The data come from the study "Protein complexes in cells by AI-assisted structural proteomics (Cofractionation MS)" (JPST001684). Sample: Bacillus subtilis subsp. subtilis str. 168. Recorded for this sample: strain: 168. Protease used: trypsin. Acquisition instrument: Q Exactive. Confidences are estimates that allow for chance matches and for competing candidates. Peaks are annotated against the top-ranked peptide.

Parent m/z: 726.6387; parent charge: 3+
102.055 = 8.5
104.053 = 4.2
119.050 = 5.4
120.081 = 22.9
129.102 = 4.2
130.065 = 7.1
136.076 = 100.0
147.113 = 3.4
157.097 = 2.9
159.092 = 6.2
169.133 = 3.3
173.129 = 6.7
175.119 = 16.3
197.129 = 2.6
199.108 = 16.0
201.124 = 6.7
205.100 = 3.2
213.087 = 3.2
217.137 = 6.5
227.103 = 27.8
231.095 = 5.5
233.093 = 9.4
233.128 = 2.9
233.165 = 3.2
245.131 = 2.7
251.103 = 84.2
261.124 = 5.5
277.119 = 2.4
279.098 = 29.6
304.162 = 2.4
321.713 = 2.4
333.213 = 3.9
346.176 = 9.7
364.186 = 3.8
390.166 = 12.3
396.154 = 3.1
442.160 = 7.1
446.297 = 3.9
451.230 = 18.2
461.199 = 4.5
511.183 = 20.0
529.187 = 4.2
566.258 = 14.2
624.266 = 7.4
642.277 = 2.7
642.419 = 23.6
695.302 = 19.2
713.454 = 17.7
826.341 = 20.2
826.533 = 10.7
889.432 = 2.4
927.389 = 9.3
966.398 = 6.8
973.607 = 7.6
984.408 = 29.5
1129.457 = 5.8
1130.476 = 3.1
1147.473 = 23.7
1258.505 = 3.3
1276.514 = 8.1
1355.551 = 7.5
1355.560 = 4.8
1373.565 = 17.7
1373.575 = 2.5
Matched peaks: y1+ +R at 175.119 | y2+ +E at 304.162 | y3+ +F at 451.230 | y4+ +D at 566.258 | y5+ +E at 695.302 | y6+ +M at 826.341 | y7+ +T at 927.389 | y8+ +G at 984.408 | y9+ +Y at 1147.473 | y10+ +E at 1276.514 | y11+ +P at 1373.565 | b2+ +DY at 279.098 | b3+ +Y at 442.160 | b5+ +SI at 642.277 | y8-H2O+ at 966.398 | y9-H2O+ at 1129.457 | y10-H2O+ at 1258.505 | y11-H2O+ at 1355.560 | b4-H2O+ at 511.183 | b5-H2O+ at 624.266 | a2+ at 251.103 | internal SI-CO at 173.129 | internal PE-CO at 199.108 | internal SI at 201.124 | internal PE at 227.103 | internal YP-CO at 233.128 | internal YP at 261.124 | internal FE at 277.119 | internal YSI-H2O at 346.176 | internal YSI at 364.186 | internal YPE at 390.166 | imm E at 102.055 | imm M at 104.053 | imm F at 120.081 | imm Y at 136.076
Top candidate: DYYSIYPEYGTMEDFER
Posterior probability: 99%
Modifications: none | Matched intensity: 78% | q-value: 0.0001 | Source protein: Trehalose-6-phosphate hydrolase (treA, P39795) | Position in protein: 70-86 | Protein's organism: Bacillus subtilis | Observed mass: 2176.894 Da | Order not fixed by the main ion series: D1-Y2, S4-I5